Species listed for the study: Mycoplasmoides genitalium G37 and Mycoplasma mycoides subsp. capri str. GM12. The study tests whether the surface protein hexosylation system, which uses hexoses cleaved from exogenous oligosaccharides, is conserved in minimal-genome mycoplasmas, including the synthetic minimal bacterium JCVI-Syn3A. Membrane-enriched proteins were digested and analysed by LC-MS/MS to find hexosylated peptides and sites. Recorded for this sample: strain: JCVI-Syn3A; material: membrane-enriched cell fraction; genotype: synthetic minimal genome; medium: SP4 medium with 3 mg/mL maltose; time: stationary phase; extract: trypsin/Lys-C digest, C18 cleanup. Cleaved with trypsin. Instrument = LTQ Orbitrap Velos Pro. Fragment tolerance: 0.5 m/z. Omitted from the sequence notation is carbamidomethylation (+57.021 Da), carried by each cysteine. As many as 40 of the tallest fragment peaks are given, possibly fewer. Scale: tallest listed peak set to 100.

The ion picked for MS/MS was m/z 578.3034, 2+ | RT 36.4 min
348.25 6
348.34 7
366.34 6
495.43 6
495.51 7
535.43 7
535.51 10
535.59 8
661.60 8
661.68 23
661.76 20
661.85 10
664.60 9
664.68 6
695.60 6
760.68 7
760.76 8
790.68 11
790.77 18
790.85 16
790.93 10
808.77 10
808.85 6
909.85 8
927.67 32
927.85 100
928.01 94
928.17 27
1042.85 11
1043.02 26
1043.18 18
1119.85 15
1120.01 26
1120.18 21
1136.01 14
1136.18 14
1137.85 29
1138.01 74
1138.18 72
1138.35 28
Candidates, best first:
1. IDHESLINSK (prob. 90%)
Formula: C49H82N14O18; Precursor mass error: -0.8 ppm; Matched intensity: 23%; Bond coverage: 6 of 9; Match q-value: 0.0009; Source protein: Large ribosomal subunit protein uL15 (rplO, Q6MSP3); Neutral mass: 1154.592 Da; Stretches of unproven order: S5-L6, N8-K10
Marked peaks:
348.25 6 ?
348.34 7 ?
366.34 6 b3
495.43 6 ?
495.51 7 b4
535.43 7 ?
535.51 10 ?
535.59 8 ?
661.60 8 ?
661.68 23 y6
661.76 20 ?
661.85 10 ?
664.60 9 ?
664.68 6 ?
695.60 6 b6
760.68 7 ?
760.76 8 ?
790.68 11 ?
790.77 18 y7
790.85 16 ?
790.93 10 ?
808.77 10 b7
808.85 6 ?
909.85 8 y8-H2O
927.67 32 ?
927.85 100 y8
928.01 94 ?
928.17 27 ?
1042.85 11 y9
1043.02 26 ?
1043.18 18 ?
1119.85 15 ?
1120.01 26 ?
1120.18 21 ?
1136.01 14 ?
1136.18 14 ?
1137.85 29 ?
1138.01 74 ?
1138.18 72 ?
1138.35 28 ?